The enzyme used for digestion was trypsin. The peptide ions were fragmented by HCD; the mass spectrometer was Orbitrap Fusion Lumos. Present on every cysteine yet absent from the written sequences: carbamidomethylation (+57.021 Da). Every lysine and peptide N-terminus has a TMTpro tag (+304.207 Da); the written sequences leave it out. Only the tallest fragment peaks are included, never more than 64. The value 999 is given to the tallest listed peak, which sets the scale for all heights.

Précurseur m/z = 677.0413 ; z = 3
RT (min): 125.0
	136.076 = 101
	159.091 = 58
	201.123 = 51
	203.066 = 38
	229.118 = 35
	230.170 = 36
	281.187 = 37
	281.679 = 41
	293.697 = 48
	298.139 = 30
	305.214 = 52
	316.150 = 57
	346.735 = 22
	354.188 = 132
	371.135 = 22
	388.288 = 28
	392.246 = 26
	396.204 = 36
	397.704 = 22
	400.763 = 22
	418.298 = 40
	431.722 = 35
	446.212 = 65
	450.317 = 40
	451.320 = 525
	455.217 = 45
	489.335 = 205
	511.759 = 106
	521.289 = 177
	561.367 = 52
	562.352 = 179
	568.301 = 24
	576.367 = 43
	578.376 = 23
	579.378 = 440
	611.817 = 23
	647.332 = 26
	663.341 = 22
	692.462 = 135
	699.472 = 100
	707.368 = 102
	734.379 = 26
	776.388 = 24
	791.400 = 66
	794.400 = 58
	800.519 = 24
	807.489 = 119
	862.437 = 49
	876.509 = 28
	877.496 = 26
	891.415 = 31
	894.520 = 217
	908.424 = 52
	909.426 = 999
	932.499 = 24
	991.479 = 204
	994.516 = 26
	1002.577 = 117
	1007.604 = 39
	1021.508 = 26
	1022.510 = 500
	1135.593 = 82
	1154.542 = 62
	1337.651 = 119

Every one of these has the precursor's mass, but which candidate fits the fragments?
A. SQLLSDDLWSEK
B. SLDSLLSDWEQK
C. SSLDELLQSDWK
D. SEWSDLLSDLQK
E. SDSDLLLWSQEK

Option D.

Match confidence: firm, 99%
Peak identities: Imm-W at 159.091; int LS at 201.123; int SD at 203.066; int DL at 229.118; y(2)-NH3 2+ at 281.679; int SDL-H2O at 298.139; tag ion at 305.214; int SDL at 316.150; y(3) 2+ at 346.735; b(1) at 392.246; y(1) at 451.320; b(2) at 521.289; y(2)-H2O at 561.367; y(2)-NH3 at 562.352; y(2) at 579.378; y(3) at 692.462; b(3) at 707.368; b(4)-H2O at 776.388; b(4) at 794.400; y(4) at 807.489; y(5)-H2O at 876.509; y(5)-NH3 at 877.496; b(5)-H2O at 891.415; y(5) at 894.520; b(5) at 909.426; a(6) at 994.516; y(6) at 1007.604; b(6) at 1022.510; b(7) at 1135.593; b(9) at 1337.651